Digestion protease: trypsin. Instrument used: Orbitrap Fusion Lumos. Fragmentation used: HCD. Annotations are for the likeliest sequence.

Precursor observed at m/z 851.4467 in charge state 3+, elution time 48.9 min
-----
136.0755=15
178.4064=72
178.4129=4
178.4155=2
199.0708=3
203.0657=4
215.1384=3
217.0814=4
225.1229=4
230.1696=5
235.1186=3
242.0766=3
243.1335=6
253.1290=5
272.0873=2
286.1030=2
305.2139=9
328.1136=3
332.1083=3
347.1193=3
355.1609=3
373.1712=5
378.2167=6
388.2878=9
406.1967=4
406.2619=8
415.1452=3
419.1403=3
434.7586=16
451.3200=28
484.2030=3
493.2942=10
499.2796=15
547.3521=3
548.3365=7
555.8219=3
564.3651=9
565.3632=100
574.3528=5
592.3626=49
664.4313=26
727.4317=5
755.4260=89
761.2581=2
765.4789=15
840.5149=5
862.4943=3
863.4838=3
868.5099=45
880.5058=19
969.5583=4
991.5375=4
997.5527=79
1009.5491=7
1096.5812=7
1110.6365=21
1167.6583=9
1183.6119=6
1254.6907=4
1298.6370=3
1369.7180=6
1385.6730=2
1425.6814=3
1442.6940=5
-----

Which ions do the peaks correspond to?
451.3200: y1
565.3632: y2
664.4313: y3
765.4789: y4
880.5058: y5
1009.5491: y6
1096.5812: y7
1183.6119: y8
1298.6370: y9
1385.6730: y10
1442.6940: y11
406.2619: b1
493.2942: b2
592.3626: b3
755.4260: b4
868.5099: b5
997.5527: b6
1110.6365: b7
1167.6583: b8
1254.6907: b9
1369.7180: b10
547.3521: y2-H2O
548.3365: y2-NH3
862.4943: y5-H2O
863.4838: y5-NH3
991.5375: y6-H2O
574.3528: b3-H2O
564.3651: a3
727.4317: a4
840.5149: a5
969.5583: a6
199.0708: internal SE-H2O
203.0657: internal SD
215.1384: internal IE-CO
217.0814: internal SE
225.1229: internal IE-H2O
243.1335: internal IE
332.1083: internal SED
347.1193: internal GSDS
373.1712: internal LGSD
406.1967: internal YIE
419.1403: internal DSSE
136.0755: imm. Y
305.2139: whole tag

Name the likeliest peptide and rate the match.
[TMTpro]-TSVYIELGSDSSEDTVNK[TMTpro]
Estimated probability: 99%